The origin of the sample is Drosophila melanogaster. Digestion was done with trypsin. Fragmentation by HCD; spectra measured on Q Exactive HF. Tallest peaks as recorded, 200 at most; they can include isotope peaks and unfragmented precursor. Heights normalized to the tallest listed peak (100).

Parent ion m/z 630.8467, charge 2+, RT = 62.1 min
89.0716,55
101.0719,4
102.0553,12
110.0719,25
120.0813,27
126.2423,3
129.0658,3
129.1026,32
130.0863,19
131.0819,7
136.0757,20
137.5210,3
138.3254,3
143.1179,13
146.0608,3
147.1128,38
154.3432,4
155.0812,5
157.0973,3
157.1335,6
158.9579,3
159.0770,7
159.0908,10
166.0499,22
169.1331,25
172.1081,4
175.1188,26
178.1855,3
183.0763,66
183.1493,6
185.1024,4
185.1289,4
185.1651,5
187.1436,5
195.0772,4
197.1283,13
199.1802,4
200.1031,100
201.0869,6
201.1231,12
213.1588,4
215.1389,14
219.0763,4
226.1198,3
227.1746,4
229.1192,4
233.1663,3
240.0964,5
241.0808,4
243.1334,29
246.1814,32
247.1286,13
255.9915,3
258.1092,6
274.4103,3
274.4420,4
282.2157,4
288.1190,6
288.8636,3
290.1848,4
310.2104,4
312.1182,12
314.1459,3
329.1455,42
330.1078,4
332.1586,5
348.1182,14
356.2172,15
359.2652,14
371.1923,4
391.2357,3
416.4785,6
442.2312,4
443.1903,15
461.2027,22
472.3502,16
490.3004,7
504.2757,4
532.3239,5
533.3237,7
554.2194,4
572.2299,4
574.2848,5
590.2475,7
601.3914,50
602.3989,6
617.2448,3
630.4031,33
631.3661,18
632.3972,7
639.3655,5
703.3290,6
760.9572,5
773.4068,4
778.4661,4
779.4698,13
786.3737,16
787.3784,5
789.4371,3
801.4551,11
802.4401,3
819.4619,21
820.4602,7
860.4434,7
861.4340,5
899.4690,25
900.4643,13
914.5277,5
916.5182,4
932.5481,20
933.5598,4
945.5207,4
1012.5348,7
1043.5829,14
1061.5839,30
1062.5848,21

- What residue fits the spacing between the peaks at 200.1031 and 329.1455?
  The observed gap, 129.0424, agrees with the residue mass of glutamate (E), 129.0426.

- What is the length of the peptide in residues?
  Its length is 10 residues.

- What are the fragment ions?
  147.11,y1 +K
246.18,y2 +V
359.27,y3 +I
472.35,y4 +L
601.39,y5 +E
819.46,y6 +W[Dioxidation]
932.55,y7 +L
1061.58,y8 +E
200.10,b2 +AQ
329.15,b3 +E
442.23,b4 +L
129.10,y1-H2O
130.09,y1-NH3
801.46,y6-H2O
802.44,y6-NH3
914.53,y7-H2O
1043.58,y8-H2O
183.08,b2-NH3
312.12,b3-NH3
172.11,a2
185.17,int(IV-CO)
199.18,int(LI-CO)
213.16,int(IV)
215.14,int(EL-CO)
227.17,int(LI)
240.10,int(QE-H2O)
243.13,int(EL)
258.11,int(QE)
330.11,int(W[Dioxidation]E-H2O)
332.16,int(LW[Dioxidation])
348.12,int(W[Dioxidation]E)
356.22,int(ELI)
371.19,int(QEL)
443.19,int(ELW[Dioxidation]-H2O)
461.20,int(ELW[Dioxidation])
574.28,int(LW[Dioxidation]EL)
590.25,int(ELW[Dioxidation]E)
101.07,immonium Q
102.06,immonium E
159.09,immonium W
602.40,y5 M+1
820.46,y6 M+1
933.56,y7 M+1
1062.58,y8 M+1

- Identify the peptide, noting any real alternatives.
  AQELW[Dioxidation]ELIVK
Assignment confidence: 90%

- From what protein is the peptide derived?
  Troponin T, skeletal muscle (up, P19351), residues 201 to 210; it is shared, with other genes numbering 1.

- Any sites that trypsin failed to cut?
  The peptide contains none.

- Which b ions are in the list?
  b2, b3 and b4.

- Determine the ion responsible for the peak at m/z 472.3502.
  The peak at m/z 472.3502 comes from y4, that is, the last 4 residues (LIVK), charge 1+.